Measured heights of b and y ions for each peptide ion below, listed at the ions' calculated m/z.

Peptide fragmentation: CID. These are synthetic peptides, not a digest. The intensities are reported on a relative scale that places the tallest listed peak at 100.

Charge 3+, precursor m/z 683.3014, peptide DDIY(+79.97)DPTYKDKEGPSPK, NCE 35
231.061; I=2.0 "b2"
344.145; I=3.0 "b3"
371.708; I=2.0 "y7++"
485.272; I=2.0 "y5"
493.269; I=1.0 "y9++"
574.801; I=1.0 "y10++"
587.175; I=4.0 "b4"
614.314; I=2.0 "y6"
625.325; I=1.0 "y11++"
673.851; I=21.0 "y12++"
702.202; I=3.0 "b5"
731.365; I=20.0 "y13++"
742.409; I=2.0 "y7"
852.879; I=100.0 "y14++"
857.436; I=1.0 "y8"
900.302; I=2.0 "b7"
909.422; I=37.0 "y15++"
966.935; I=1.0 "y16++"

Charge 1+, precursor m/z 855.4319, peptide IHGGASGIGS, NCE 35
365.193; I=1.0 "b4"
420.209; I=1.0 "y5"
436.230; I=7.0 "b5"
523.262; I=6.0 "b6"
548.267; I=2.0 "y7"
580.284; I=14.0 "b7"
605.289; I=16.0 "y8"
693.368; I=100.0 "b8"
742.348; I=11.0 "y9"
750.389; I=33.0 "b9"

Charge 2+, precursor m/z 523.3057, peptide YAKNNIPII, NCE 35
235.108; I=3.0 "b2"
245.186; I=2.0 "y2"
342.239; I=78.0 "y3"
352.690; I=2.0 "b6++"
401.216; I=13.0 "b7++"
441.774; I=3.0 "y8++"
455.323; I=2.0 "y4"
457.758; I=46.0 "b8++"
477.246; I=3.0 "b4"
591.289; I=1.0 "b5"
704.373; I=100.0 "b6"
801.425; I=3.0 "b7"
811.504; I=9.0 "y7"
914.509; I=7.0 "b8"

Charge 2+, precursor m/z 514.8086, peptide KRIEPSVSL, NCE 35
219.134; I=51.0 "y2"
285.203; I=5.0 "b2"
312.695; I=1.0 "b5++"
318.202; I=3.0 "y3"
356.211; I=4.0 "b6++"
398.287; I=7.0 "b3"
405.745; I=81.0 "b7++"
449.261; I=100.0 "b8++"
450.761; I=3.0 "y8++"
502.287; I=35.0 "y5"
527.330; I=45.0 "b4"
624.383; I=7.0 "b5"
711.415; I=13.0 "b6"
810.483; I=97.0 "b7"
897.515; I=6.0 "b8"
900.515; I=4.0 "y8"

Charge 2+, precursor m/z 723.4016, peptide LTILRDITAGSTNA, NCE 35
305.146; I=9.0 "y3"
328.223; I=1.0 "b3"
392.178; I=7.0 "y4"
413.263; I=8.0 "b7++"
441.307; I=2.0 "b4"
449.199; I=24.0 "y5"
503.252; I=6.0 "y10++"
520.236; I=35.0 "y6"
527.816; I=3.0 "b10++"
559.794; I=3.0 "y11++"
571.332; I=7.0 "b11++"
597.408; I=13.0 "b5"
616.336; I=10.0 "y12++"
621.284; I=59.0 "y7"
621.856; I=20.0 "b12++"
666.859; I=6.0 "y13++"
678.878; I=43.0 "b13++"
712.435; I=6.0 "b6"
734.368; I=2.0 "y8"
825.519; I=87.0 "b7"
849.395; I=7.0 "y9"
926.567; I=73.0 "b8"
997.604; I=100.0 "b9"
1005.496; I=9.0 "y10"
1054.625; I=30.0 "b10"
1118.580; I=8.0 "y11"
1141.658; I=31.0 "b11"
1231.664; I=2.0 "y12"
1242.705; I=25.0 "b12"

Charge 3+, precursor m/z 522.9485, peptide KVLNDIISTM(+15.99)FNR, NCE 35
289.162; I=10.5 "y2"
342.660; I=31.6 "y5++"
386.176; I=57.9 "y6++"
398.750; I=42.1 "b7++"
436.230; I=42.1 "y3"
442.718; I=47.4 "y7++"
566.308; I=15.8 "b10++"
570.325; I=21.1 "b5"
583.266; I=31.6 "y4"
639.842; I=15.8 "b11++"
683.409; I=100.0 "b6"
684.313; I=57.9 "y5"
696.863; I=21.1 "b12++"
719.872; I=5.3 "y12++"
771.345; I=73.7 "y6"
796.493; I=52.6 "b7"
883.525; I=5.3 "b8"
884.429; I=21.1 "y7"

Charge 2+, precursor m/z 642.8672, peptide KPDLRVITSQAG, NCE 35
226.155; I=10.0 "b2"
275.135; I=3.0 "y3"
341.182; I=12.0 "b3"
355.221; I=1.0 "b6++"
362.167; I=3.0 "y4"
411.763; I=2.0 "b7++"
416.238; I=2.0 "y8++"
454.266; I=6.0 "b4"
462.287; I=3.0 "b8++"
463.215; I=9.0 "y5"
472.780; I=1.0 "y9++"
505.803; I=11.0 "b9++"
530.293; I=2.0 "y10++"
569.833; I=57.0 "b10++"
576.299; I=7.0 "y6"
578.820; I=12.0 "y11++"
605.351; I=100.0 "b11++"
610.367; I=16.0 "b5"
675.367; I=1.0 "y7"
709.436; I=4.0 "b6"
822.520; I=29.0 "b7"
831.468; I=4.0 "y8"
923.567; I=3.0 "b8"
944.552; I=39.0 "y9"
1010.599; I=11.0 "b9"
1059.579; I=26.0 "y10"
1138.658; I=4.0 "b10"
1156.632; I=29.0 "y11"

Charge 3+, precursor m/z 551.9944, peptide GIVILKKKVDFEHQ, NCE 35
171.113; I=3.0 "b2"
270.181; I=8.0 "b3"
284.135; I=4.0 "y2"
383.265; I=5.0 "b4"
387.674; I=1.0 "y6++"
413.178; I=2.0 "y3"
440.821; I=13.0 "b8++"
451.722; I=7.0 "y7++"
490.355; I=8.0 "b9++"
496.349; I=16.0 "b5"
515.769; I=8.0 "y8++"
560.246; I=6.0 "y4"
579.817; I=12.0 "y9++"
621.403; I=4.0 "b11++"
624.444; I=2.0 "b6"
636.359; I=18.0 "y10++"
675.273; I=13.0 "y5"
685.924; I=10.0 "b12++"
692.901; I=49.0 "y11++"
742.435; I=69.0 "y12++"
752.539; I=4.0 "b7"
754.453; I=100.0 "b13++"
774.342; I=9.0 "y6"
902.437; I=5.0 "y7"
1030.532; I=2.0 "y8"

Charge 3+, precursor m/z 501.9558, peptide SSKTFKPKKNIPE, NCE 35
175.071; I=3.0 "b2"
245.113; I=70.0 "y2"
276.145; I=2.0 "b5++"
303.166; I=5.0 "b3"
340.192; I=7.0 "b6++"
358.197; I=3.0 "y3"
404.214; I=9.0 "b4"
413.245; I=25.0 "y7++"
452.766; I=69.0 "b8++"
472.240; I=2.0 "y4"
477.293; I=7.0 "y8++"
516.814; I=3.0 "b9++"
551.282; I=21.0 "b5"
573.835; I=5.0 "b10++"
600.335; I=5.0 "y5"
601.351; I=52.0 "y10++"
630.377; I=100.0 "b11++"
665.398; I=42.0 "y11++"
679.377; I=15.0 "b6"
708.914; I=3.0 "y12++"
728.430; I=2.0 "y6"
825.483; I=12.0 "y7"
904.525; I=4.0 "b8"